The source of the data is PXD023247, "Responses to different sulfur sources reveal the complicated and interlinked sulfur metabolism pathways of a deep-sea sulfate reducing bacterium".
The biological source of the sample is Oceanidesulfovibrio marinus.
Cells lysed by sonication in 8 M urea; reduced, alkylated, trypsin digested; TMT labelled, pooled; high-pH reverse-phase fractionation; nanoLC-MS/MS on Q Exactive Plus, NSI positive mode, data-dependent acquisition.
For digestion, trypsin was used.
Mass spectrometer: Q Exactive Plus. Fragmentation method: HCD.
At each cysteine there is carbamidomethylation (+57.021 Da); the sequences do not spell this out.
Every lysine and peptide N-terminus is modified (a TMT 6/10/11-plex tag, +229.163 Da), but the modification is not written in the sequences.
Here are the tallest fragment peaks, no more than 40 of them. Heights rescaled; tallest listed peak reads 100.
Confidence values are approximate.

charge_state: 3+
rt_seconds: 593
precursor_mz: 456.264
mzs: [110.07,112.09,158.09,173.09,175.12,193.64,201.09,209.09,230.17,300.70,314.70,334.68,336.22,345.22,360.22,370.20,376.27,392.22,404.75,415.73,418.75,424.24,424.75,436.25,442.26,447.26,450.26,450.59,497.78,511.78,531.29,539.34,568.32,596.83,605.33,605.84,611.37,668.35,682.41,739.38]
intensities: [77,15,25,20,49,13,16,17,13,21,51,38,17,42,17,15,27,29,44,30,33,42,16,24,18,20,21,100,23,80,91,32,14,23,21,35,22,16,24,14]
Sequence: RIEAHGELGR
ID confidence: very high
Mods: only the fixed ones; Explained intensity: 67%; Bond coverage: 8 of 9; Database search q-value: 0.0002; Source protein: Ferrous iron transport protein A (DQK91_19655, A0A6P1ZES1); Position in protein: 21-30; Taxon: Oceanidesulfovibrio marinus; Precursor neutral mass: 1365.770 Da
Annotation: 450.59: precursor-NH3+++ | 531.29: y5 | 511.78: b7++ | 110.07: H immonium | 314.70: b3++ | 175.12: y1 | 345.22: y3 | 334.68: y6++ | 418.75: b5++ | 158.09: y1-NH3 | 682.41: b4-NH3 | 596.83: b9++ | 611.37: b3-NH3 | 450.26: precursor-H2O+++ | 173.09: EA-CO internal | 447.26: b6++ | 668.35: y6 | 201.09: EA internal | 112.09: R-NH3 immonium | 370.20: y7++ | 568.32: b8++ | 739.38: y7 | 230.17: intact tag | 193.64: b1++